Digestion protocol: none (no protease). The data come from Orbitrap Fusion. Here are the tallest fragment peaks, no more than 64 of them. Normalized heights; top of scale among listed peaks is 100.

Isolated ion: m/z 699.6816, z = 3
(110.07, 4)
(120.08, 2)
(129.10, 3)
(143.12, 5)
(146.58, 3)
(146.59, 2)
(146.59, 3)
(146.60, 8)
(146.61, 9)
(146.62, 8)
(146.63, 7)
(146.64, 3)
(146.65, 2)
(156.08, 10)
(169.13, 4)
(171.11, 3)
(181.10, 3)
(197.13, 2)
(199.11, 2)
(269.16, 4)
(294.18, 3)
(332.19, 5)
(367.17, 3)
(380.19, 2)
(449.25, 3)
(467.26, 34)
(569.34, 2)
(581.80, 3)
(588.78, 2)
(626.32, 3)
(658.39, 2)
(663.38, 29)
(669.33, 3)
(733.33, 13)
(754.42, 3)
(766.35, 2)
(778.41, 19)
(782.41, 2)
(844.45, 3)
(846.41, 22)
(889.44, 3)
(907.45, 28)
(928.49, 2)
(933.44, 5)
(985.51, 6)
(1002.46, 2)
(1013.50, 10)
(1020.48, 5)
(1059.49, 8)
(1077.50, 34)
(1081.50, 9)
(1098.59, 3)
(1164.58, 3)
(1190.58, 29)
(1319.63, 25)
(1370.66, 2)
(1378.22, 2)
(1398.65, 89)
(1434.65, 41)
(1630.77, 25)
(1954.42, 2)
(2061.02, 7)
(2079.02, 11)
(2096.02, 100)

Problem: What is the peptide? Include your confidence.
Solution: SM(+15.99)AERAAISSGIEDPVPTLH - 0.99

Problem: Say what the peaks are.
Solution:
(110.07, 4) imm H
(120.08, 2) ?
(129.10, 3) ?
(143.12, 5) int. GI-CO
(146.58, 3) ?
(146.59, 2) ?
(146.59, 3) ?
(146.60, 8) ?
(146.61, 9) ?
(146.62, 8) ?
(146.63, 7) ?
(146.64, 3) ?
(146.65, 2) ?
(156.08, 10) y1
(169.13, 4) int. PV-CO
(171.11, 3) int. GI
(181.10, 3) int. PT-H2O
(197.13, 2) int. PV
(199.11, 2) int. PT
(269.16, 4) y2
(294.18, 3) int. PVP
(332.19, 5) y6²⁺
(367.17, 3) b7²⁺
(380.19, 2) ?
(449.25, 3) y4-H2O
(467.26, 34) y4
(569.34, 2) ?
(581.80, 3) ?
(588.78, 2) ?
(626.32, 3) y12²⁺
(658.39, 2) ?
(663.38, 29) y6
(669.33, 3) b7-CH4SO
(733.33, 13) b7
(754.42, 3) ?
(766.35, 2) b15²⁺
(778.41, 19) y7
(782.41, 2) b8-CH4SO
(844.45, 3) ?
(846.41, 22) b8
(889.44, 3) y8-H2O
(907.45, 28) y8
(928.49, 2) ?
(933.44, 5) b9
(985.51, 6) ?
(1002.46, 2) b10-H2O
(1013.50, 10) b11-CH4SO
(1020.48, 5) b10
(1059.49, 8) b11-H2O
(1077.50, 34) b11
(1081.50, 9) ?
(1098.59, 3) ?
(1164.58, 3) ?
(1190.58, 29) b12
(1319.63, 25) b13
(1370.66, 2) b14-CH4SO
(1378.22, 2) ?
(1398.65, 89) ?
(1434.65, 41) b14
(1630.77, 25) b16
(1954.42, 2) ?
(2061.02, 7) ?
(2079.02, 11) ?
(2096.02, 100) ?

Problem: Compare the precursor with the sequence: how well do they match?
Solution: Calculation gives m/z 699.6809, hence an error of +1.0 ppm.

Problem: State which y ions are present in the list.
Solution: y1, y2, y4, y6, y7, y8 and y12.